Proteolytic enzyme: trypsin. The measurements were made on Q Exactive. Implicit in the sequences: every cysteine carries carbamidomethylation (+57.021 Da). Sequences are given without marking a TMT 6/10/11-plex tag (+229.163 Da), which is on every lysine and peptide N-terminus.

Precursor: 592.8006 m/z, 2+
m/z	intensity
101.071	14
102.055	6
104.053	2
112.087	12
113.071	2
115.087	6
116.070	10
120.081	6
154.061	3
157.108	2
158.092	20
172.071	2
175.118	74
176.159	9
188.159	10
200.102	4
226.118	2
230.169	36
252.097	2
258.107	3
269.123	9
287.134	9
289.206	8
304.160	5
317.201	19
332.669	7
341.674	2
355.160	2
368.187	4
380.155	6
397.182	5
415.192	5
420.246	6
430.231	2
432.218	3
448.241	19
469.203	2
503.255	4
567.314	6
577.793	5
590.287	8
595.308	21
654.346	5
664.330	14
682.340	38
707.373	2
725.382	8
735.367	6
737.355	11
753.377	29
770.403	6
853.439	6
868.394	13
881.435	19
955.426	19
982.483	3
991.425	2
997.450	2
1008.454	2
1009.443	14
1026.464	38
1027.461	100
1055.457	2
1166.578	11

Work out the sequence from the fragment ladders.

The 2+ precursor ion, m/z 592.8006, has neutral mass 1183.587 Da.

y ions in order from the C-terminus, measured from water plus a proton (19.018):
y1 175.118: +156.100 = R
y2 304.160: +129.042 = E
y3 432.218: +128.058 = Q
y4 503.255: +71.037 = A
y5 590.287: +87.032 = S
y6 737.355: +147.068 = F
y7 868.394: +131.039 = M
Gap between the last y ion and the whole peptide (MH+): 316.20 = S with the terminal +229.16

From the N-terminus, the b series, with one proton (1.007) as its origin:
b1 317.201: +316.194 = S with the terminal +229.16
b2 448.241: +131.040 = M
b3 595.308: +147.067 = F
b4 682.340: +87.032 = S
b5 753.377: +71.037 = A
b6 881.435: +128.058 = Q
Going from the last b ion to the whole peptide (MH+ minus water): 285.15 = possibly E + R, or V + W

Spectrum assigned to SMFSAQER (calc. 1183.586 Da).

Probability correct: 99%
Fragment annotation:
- Imm-Q, 101.071
- Imm-E, 102.055
- Imm-M, 104.053
- Imm-R-NH3, 112.087
- Imm-F, 120.081
- y1-H2O+, 157.108
- y1-NH3+, 158.092
- y1+, 175.118
- internal AQ, 200.102
- tag ion, 230.169
- internal QE, 258.107
- y2-NH3+, 287.134
- a1+, 289.206
- y2+, 304.160
- b1+, 317.201
- y3-NH3+, 415.192
- a2+, 420.246
- b2-H2O+, 430.231
- y3+, 432.218
- b2+, 448.241
- y4+, 503.255
- a3+, 567.314
- y5+, 590.287
- b3+, 595.308
- a4+, 654.346
- b4-H2O+, 664.330
- b4+, 682.340
- a5+, 725.382
- b5-H2O+, 735.367
- y6+, 737.355
- b5+, 753.377
- a6+, 853.439
- y7+, 868.394
- b6+, 881.435